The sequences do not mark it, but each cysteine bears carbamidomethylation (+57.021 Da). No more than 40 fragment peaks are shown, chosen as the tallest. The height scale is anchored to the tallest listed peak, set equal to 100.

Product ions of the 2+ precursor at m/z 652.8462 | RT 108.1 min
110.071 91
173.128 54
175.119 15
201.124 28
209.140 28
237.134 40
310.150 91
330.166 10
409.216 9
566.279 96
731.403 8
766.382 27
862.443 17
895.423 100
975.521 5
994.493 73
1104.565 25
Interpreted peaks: [(173.13, "a2"), (175.12, "y1"), (201.12, "b2"), (330.17, "b3"), (731.40, "y6"), (862.44, "y7"), (975.52, "y8"), (1104.57, "y9")]
Matches:
  TVELMEEVAKR (almost certain, 99%)
Modifications: none | Formula: C55H97N15O19S | Monoisotopic mass: 1303.6806 Da | Error: -2.1 ppm | Share of listed intensity explained: 22% | Bonds covered: 5 of 10 | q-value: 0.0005 | Protein match: Isoleucine--tRNA ligase (ileS, Q88Q92) | Organism: Pseudomonas putida | Residues whose order the peaks leave open: T1-V2, E6-K10

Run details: This sample is of Pseudomonas putida KT2440 origin. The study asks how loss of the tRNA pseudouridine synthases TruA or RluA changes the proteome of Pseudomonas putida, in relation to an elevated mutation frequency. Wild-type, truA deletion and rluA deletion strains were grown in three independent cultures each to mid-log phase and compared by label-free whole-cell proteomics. Enzyme used for proteolysis: trypsin. MS/MS acquired on LTQ Orbitrap XL.